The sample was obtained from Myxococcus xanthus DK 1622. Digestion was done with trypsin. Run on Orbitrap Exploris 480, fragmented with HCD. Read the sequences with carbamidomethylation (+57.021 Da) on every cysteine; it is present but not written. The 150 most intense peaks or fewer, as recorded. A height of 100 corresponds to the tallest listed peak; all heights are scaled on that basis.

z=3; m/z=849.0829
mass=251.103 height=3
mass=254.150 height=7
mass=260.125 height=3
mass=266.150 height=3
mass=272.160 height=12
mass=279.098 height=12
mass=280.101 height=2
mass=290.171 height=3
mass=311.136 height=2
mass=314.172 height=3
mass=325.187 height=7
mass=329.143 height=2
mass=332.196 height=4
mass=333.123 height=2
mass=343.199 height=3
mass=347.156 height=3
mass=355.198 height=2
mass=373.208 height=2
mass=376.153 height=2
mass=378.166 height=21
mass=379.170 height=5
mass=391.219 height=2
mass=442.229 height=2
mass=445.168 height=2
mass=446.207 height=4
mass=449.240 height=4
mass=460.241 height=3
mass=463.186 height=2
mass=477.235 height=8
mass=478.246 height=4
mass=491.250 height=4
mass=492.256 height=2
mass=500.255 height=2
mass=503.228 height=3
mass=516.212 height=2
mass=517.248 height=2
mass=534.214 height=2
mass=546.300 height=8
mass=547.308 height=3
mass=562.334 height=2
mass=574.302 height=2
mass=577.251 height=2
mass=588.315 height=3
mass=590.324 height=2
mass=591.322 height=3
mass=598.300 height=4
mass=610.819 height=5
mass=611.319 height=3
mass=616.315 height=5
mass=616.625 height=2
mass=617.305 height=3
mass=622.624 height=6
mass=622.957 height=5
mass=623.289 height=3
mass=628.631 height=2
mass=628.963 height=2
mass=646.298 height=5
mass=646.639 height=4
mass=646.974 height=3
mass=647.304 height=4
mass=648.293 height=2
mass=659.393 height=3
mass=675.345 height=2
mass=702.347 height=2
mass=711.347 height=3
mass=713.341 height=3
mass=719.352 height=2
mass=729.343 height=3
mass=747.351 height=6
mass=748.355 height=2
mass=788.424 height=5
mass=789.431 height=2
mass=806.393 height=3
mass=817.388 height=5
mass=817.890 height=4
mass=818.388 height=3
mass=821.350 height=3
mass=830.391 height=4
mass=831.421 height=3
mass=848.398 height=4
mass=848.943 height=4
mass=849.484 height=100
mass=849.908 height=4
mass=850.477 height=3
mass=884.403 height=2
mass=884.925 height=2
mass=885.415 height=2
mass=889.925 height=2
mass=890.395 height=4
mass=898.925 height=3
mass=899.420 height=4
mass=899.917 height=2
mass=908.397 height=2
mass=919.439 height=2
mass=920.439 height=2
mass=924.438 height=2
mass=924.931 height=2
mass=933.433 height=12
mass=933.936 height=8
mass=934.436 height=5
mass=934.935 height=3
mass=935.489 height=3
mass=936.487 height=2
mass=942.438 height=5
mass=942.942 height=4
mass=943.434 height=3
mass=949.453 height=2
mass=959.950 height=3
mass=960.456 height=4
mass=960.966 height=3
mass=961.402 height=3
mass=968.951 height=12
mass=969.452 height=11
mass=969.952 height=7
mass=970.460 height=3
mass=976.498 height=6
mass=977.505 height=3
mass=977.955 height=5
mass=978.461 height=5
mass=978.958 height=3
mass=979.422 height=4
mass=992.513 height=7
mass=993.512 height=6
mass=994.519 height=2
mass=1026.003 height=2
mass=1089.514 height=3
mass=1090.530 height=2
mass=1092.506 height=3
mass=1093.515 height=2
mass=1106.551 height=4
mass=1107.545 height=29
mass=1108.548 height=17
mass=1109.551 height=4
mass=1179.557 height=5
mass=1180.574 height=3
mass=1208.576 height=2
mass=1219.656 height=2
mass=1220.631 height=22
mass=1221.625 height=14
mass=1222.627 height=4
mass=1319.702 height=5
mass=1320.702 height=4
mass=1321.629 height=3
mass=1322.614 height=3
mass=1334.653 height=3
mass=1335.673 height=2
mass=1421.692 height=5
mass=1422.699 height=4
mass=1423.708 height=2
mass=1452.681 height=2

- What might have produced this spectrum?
  VATACLMTKPGGFSPDYSALSTASL
How sure: secure, 99%
Other contenders: -

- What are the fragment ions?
  254.150	b(3)-H2O
260.125	internal-STA
272.160	b(3)
290.171	y(3)
325.187	b(4)-H2O
333.123	internal-TAC
343.199	b(4)
347.156	internal-STAS
373.208	y(4)-H2O
376.153	internal-PDY
391.219	y(4)
446.207	internal-TACL
460.241	y(5)-H2O
463.186	internal-SPDY
478.246	y(5)
503.228	b(5)
588.315	a(6)
598.300	b(6)-H2O
616.315	b(6)
647.304	internal-PDYSAL
702.347	b(14)-H2O²⁺
711.347	b(14)²⁺
729.343	b(7)-H2O
747.351	b(7)
748.355	b(7) 13C
817.388	b(16)²⁺
817.890	b(16)²⁺ 13C
818.388	b(16)²⁺ 13C2
830.391	b(8)-H2O
889.925	b(17)-H2O²⁺
898.925	b(17)²⁺
899.420	b(17)²⁺ 13C
899.917	b(17)²⁺ 13C2
933.433	b(18)-H2O²⁺
933.936	b(18)-H2O²⁺ 13C
934.436	b(18)-H2O²⁺ 13C2
934.935	b(18)-H2O²⁺ 13C3
942.438	b(18)²⁺
942.942	b(18)²⁺ 13C
968.951	b(19)-H2O²⁺
969.452	b(19)-H2O²⁺ 13C
969.952	b(19)-H2O²⁺ 13C2
970.460	b(19)-H2O²⁺ 13C3
976.498	b(9)
977.505	b(9) 13C
977.955	b(19)²⁺
978.461	b(19)²⁺ 13C
978.958	b(19)²⁺ 13C2
1179.557	y(23)-NH3²⁺
1334.653	b(13)
1421.692	b(14)
1422.699	b(14) 13C
1423.708	b(14) 13C2

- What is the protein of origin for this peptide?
  Phosphoribosyl transferase domain protein (MXAN_1075, Q1DDD8), residues 198 to 222.

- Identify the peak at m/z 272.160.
  The identity of the m/z 272.160 peak is b(3): the first 3 residues (VAT), charge 1+.

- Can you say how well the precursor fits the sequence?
  The computed m/z is 849.0819; the error is therefore +1.1 ppm.